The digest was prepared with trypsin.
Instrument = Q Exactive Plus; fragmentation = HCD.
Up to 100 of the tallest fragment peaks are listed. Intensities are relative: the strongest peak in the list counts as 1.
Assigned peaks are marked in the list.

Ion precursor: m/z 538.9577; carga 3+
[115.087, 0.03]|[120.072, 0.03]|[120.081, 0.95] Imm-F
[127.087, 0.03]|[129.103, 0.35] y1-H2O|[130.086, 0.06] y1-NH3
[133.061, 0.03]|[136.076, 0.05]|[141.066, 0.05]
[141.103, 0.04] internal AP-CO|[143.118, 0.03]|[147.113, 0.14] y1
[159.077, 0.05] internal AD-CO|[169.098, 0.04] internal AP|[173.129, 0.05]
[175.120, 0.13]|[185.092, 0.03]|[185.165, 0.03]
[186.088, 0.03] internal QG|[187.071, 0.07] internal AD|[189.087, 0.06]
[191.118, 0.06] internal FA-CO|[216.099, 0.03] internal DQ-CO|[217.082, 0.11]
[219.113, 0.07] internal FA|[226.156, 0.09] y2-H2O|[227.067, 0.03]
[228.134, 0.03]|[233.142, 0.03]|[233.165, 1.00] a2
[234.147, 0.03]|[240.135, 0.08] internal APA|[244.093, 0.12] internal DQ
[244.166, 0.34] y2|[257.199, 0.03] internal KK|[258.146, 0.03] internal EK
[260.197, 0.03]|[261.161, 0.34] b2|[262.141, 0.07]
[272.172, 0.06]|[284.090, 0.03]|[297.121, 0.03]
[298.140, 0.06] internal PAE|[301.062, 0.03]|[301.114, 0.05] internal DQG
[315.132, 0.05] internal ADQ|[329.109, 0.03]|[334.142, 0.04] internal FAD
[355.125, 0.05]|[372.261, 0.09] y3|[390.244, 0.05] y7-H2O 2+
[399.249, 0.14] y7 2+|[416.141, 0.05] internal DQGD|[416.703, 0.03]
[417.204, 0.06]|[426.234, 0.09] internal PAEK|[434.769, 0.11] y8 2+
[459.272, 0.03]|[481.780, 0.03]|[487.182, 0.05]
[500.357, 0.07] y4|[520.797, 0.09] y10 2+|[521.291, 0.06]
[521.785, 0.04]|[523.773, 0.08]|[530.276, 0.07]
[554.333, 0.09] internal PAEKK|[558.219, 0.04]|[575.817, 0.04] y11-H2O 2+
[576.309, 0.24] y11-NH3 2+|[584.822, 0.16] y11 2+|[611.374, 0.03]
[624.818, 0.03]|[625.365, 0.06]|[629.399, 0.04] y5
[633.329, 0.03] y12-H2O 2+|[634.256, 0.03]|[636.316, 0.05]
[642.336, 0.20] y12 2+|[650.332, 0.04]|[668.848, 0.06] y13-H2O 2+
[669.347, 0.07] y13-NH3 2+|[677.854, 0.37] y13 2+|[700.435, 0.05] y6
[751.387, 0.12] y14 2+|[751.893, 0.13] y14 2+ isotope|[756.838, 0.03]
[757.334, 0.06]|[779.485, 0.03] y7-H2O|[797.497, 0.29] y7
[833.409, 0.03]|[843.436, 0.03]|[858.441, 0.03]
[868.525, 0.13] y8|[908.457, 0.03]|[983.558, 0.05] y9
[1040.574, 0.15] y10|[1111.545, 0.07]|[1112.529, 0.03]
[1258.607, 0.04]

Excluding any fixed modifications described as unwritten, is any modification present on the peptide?
None.

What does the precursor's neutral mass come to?
1613.851 Da = 3 × (m/z − 1.00728).

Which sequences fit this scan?
LFADQGDAPAEKKPK [very strong]

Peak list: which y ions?
y1, y2, y3, y4, y5, y6, y7, y8, y9, y10, y11, y12, y13 and y14.

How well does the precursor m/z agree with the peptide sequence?
m/z calculated: 538.9544. Resulting error: +6.2 ppm.

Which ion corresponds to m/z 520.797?
The peak at m/z 520.797 belongs to y10 2+, i.e. the last 10 residues (GDAPAEKKPK), charge 2+.